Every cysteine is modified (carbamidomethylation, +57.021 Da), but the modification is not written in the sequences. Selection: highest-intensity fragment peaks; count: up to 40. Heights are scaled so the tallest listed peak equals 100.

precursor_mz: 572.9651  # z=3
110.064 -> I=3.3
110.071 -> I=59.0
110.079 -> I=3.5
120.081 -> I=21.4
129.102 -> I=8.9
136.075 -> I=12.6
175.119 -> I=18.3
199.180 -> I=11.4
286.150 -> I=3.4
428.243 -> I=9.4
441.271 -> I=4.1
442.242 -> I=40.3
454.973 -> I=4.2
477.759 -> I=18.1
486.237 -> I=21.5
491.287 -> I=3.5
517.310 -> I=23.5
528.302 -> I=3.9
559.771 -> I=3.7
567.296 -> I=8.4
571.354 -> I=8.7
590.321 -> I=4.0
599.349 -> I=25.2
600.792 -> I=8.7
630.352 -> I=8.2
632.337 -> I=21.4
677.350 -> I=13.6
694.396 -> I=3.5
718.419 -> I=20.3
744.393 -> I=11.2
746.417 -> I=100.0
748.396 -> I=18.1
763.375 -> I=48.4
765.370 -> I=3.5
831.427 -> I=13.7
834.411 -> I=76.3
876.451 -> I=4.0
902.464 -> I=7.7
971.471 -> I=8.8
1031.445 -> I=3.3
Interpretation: RDITLFHAMDTLQR (prob. 0.99)
Modifications: none
Elemental formula: C74H121N23O22S
Monoisotopic mass: 1715.8777 Da
Share of listed intensity explained: 77%
Species: Homo sapiens
Neutral mass: 1715.873 Da
Residues whose order the peaks leave open: R1-L5, T11-Q13
Interpreted peaks:
110.064 -> I=3.3 "unknown"
110.071 -> I=59.0 "imm. H"
110.079 -> I=3.5 "unknown"
120.081 -> I=21.4 "imm. F"
129.102 -> I=8.9 "unknown"
136.075 -> I=12.6 "unknown"
175.119 -> I=18.3 "y1"
199.180 -> I=11.4 "unknown"
286.150 -> I=3.4 "y2-NH3"
428.243 -> I=9.4 "unknown"
441.271 -> I=4.1 "unknown"
442.242 -> I=40.3 "b7 2+"
454.973 -> I=4.2 "unknown"
477.759 -> I=18.1 "b8 2+"
486.237 -> I=21.5 "y8 2+"
491.287 -> I=3.5 "unknown"
517.310 -> I=23.5 "y4"
528.302 -> I=3.9 "unknown"
559.771 -> I=3.7 "y9 2+"
567.296 -> I=8.4 "parent-NH3 3+"
571.354 -> I=8.7 "a5"
590.321 -> I=4.0 "unknown"
599.349 -> I=25.2 "b5"
600.792 -> I=8.7 "b10 2+"
630.352 -> I=8.2 "unknown"
632.337 -> I=21.4 "y5"
677.350 -> I=13.6 "unknown"
694.396 -> I=3.5 "unknown"
718.419 -> I=20.3 "a6"
744.393 -> I=11.2 "unknown"
746.417 -> I=100.0 "b6"
748.396 -> I=18.1 "unknown"
763.375 -> I=48.4 "y6"
765.370 -> I=3.5 "unknown"
831.427 -> I=13.7 "unknown"
834.411 -> I=76.3 "y7"
876.451 -> I=4.0 "unknown"
902.464 -> I=7.7 "unknown"
971.471 -> I=8.8 "y8"
1031.445 -> I=3.3 "unknown"

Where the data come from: Sample source (organism): Homo sapiens. Frag. method: HCD.